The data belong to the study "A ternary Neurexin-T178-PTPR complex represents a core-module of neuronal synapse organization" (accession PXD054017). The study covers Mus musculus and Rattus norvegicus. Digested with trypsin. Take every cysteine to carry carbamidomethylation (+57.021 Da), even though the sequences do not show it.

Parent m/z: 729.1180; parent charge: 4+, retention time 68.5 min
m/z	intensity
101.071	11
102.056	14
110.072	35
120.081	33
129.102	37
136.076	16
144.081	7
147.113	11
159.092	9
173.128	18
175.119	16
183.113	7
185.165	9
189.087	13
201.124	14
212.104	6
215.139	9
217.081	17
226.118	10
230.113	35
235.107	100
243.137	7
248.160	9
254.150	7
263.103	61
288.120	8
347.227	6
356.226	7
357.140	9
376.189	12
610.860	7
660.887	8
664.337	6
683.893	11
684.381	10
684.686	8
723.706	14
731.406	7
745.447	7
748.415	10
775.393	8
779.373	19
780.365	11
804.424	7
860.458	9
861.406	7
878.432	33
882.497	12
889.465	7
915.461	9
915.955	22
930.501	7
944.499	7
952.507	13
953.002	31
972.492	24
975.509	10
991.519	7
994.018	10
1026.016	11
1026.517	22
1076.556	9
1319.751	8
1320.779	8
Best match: DFLSEASIM[Oxidation]GQFDHPNIIHLEGVVTK, probability 0.90
Formula: C130H201N33O41S | Calculated mass: 2912.4378 Da | Matched intensity: 45% | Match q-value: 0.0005 | Order taken from the database: D1-F2, S4-I8, G10-H14, P15-I18, L20-V23
Peak identities:
101.071: Imm-Q
102.056: Imm-E
110.072: Imm-H
120.081: Imm-F
129.102: y1-18
147.113: y1
215.139: y4-17(2+)
235.107: a2
248.160: y2
263.103: b2
288.120: internal SEA
347.227: y3
376.189: b3
745.447: y7
882.497: y8
952.507: y17(2+)
994.018: y18-64(2+)
1026.016: y18(2+)
1026.517: y18(2+) M+1
1319.751: y12